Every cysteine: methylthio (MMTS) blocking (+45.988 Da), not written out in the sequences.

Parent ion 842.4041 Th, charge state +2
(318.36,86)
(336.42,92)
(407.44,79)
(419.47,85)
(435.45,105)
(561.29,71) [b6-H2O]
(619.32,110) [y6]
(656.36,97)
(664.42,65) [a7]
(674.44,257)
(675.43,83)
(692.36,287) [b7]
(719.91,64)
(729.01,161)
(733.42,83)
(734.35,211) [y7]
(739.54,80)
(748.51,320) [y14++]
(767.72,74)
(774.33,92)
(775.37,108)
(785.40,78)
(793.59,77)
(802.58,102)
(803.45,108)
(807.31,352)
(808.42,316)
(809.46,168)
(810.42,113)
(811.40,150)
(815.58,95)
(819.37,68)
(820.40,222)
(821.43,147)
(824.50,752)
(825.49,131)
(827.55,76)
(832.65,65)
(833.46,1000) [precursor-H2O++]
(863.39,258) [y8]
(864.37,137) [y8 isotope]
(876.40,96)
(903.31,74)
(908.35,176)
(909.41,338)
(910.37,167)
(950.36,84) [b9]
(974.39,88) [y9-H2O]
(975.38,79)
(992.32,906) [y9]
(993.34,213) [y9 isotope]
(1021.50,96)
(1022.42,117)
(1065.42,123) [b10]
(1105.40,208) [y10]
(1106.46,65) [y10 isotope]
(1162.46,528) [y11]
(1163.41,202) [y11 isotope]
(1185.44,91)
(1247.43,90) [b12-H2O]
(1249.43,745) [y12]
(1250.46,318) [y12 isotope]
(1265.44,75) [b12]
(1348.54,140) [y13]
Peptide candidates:
- TSFVSGIEEDSINGTK, confident, 99%
Mods: none | Calculated monoisotopic mass: 1682.7999 Da | Precursor error: -3.7 ppm | Share of listed intensity explained: 52% | From protein: Phosphotransferase (BEMITA_LOCUS4387, A0A9P0EZ48) | Protein's organism: Bemisia tabaci | Precursor neutral mass: 1682.794 Da | Order not fixed by the main ion series: T1-S2, S11-I12, N13-K16

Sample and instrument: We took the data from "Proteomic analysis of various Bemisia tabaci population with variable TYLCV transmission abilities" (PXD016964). Sample source (organism): Bemisia tabaci. The sample: material: whole adult insects; medium: cotton seedlings. Protein cleavage by trypsin. Mass spectrometer used: LTQ Orbitrap Velos. MS2 resolution: low (0.5 m/z tolerance).